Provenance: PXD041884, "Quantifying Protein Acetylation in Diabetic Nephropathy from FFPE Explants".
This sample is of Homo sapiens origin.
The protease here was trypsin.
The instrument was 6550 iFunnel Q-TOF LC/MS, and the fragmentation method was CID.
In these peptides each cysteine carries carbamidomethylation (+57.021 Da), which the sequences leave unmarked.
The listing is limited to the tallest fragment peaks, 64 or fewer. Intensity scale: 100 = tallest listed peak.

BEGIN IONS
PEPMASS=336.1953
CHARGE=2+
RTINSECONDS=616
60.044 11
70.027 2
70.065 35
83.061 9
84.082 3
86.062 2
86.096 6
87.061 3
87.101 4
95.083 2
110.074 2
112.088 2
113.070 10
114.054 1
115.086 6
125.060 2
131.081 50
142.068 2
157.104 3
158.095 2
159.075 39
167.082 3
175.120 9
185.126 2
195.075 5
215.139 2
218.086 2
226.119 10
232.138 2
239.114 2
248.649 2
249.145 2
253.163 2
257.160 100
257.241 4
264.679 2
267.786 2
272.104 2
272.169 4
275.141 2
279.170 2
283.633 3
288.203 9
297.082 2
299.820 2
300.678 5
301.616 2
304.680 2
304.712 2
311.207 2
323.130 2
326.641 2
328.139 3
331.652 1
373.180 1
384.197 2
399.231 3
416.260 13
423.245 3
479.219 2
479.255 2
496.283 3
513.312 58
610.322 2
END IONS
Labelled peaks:
257.160 y5²⁺
513.312 y5
131.081 a2
159.075 b2
70.065 immonium P
416.260 y4
60.044 immonium S
175.120 y1
86.096 immonium L/I
300.678 y6²⁺
399.231 y4-NH3
496.283 y5-NH3
112.088 immonium R-NH3
479.255 b6-H2O
248.649 y5-NH3²⁺
158.095 y1-NH3
Interpretation: ASPLGAR, likely
Precursor neutral mass: 670.376 Da